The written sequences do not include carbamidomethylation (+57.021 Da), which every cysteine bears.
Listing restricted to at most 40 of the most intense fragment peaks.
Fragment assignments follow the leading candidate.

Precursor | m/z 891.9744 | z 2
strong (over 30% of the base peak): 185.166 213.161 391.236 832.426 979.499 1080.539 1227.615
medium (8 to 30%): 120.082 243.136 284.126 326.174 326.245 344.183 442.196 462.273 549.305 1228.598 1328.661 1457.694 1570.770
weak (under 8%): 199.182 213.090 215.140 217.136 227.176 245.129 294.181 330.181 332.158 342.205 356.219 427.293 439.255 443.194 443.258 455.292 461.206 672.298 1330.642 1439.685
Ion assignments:
294.181 → y2 +FK
391.236 → y3 +P
462.273 → y4 +A
549.305 → y5 +S
832.426 → y8 +PAD
979.499 → y9 +F
1080.539 → y10 +T
1227.615 → y11 +F
1328.661 → y12 +T
1457.694 → y13 +E
1570.770 → y14 +L
213.161 → b2 +VL
326.245 → b3 +L
455.292 → b4 +E
1439.685 → y13-H2O
185.166 → a2
427.293 → a4
199.182 → internal LL-CO
215.140 → internal LE-CO
217.136 → internal FP-CO
227.176 → internal LL
243.136 → internal LE
245.129 → internal FP
284.126 → internal PAD
326.174 → internal LET-H2O
344.183 → internal LET
356.219 → internal LLE
442.196 → internal PADSA
120.082 → imm(F)
Top candidate: VLLETFTFPADSAPFK
Probability correct: 99%
Calculated monoisotopic mass: 1781.9240 Da
Matched intensity: 92%
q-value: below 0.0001
Neutral mass: 1781.934 Da

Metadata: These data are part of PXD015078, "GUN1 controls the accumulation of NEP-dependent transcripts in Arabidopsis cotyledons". Origin (species): Arabidopsis thaliana. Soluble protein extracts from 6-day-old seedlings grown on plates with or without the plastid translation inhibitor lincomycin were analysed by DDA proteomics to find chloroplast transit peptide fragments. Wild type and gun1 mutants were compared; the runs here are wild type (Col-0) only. Recorded for this sample: strain: Col-0; genotype: wild type; material: seedlings (cotyledons); treatment: lincomycin; time: 6 days after sowing; extract: soluble protein fraction. The proteins underwent trypsin digestion. Source instrument: Q Exactive.